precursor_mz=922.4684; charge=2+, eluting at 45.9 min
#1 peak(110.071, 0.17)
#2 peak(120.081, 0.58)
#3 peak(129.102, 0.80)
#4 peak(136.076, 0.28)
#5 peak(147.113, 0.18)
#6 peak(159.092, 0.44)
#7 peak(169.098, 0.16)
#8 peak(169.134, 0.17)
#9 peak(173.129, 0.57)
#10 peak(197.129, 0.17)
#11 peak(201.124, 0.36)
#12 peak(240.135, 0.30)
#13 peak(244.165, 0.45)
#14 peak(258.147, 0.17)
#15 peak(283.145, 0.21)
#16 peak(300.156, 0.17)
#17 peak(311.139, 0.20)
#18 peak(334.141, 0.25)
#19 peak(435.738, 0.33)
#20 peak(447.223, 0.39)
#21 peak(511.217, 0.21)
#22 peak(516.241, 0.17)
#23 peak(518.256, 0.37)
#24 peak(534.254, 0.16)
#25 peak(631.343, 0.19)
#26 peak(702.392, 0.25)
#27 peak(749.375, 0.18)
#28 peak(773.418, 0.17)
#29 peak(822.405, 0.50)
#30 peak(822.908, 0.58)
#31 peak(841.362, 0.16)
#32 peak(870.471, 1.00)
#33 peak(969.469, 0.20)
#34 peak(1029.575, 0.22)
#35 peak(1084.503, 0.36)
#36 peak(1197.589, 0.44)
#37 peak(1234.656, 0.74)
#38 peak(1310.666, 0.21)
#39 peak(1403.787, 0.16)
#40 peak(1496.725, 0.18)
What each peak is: 120.08 imm F | 129.10 y(1)-H2O | 136.08 imm Y | 147.11 y(1) | 173.13 a(2) | 201.12 b(2) | 244.17 y(2) | 300.16 int(GEI) | 334.14 int(FGE) | 447.22 int(IFGE) | 516.24 b(5)-H2O | 534.25 b(5) | 822.41 y(14)^2+ | 822.91 y(14)^2+ isotope | 841.36 y(7) | 969.47 y(8) | 1084.50 y(9) | 1197.59 y(10) | 1310.67 y(11) | 1496.73 y(13)
Putative peptide: SIFGEIIDKMYESSPK, 99%
PTMs: none; Molecular formula: C83H130N18O27S; Calculated monoisotopic mass: 1842.9074 Da; Error: +8.1 ppm; Intensity explained: 54%; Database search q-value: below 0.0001; From protein: Carboxymuconolactone decarboxylase Related Protein (MMP0807, Q6LZ22); Residues: 143-158; Order not shown by the fragments: S1-I2, G4-E5, M10-S14

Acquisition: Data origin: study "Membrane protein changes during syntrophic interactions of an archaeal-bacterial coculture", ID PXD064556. Species listed for the study: Nitratidesulfovibrio vulgaris str. Hildenborough and Methanococcus maripaludis S2. The sample: treatment: monoculture; material: whole cells; medium: CCMA medium, anaerobic, 37 °C; time: stationary phase. The peptides come from proteins digested with trypsin. Instrument: Orbitrap Exploris 480 (fragmentation by HCD).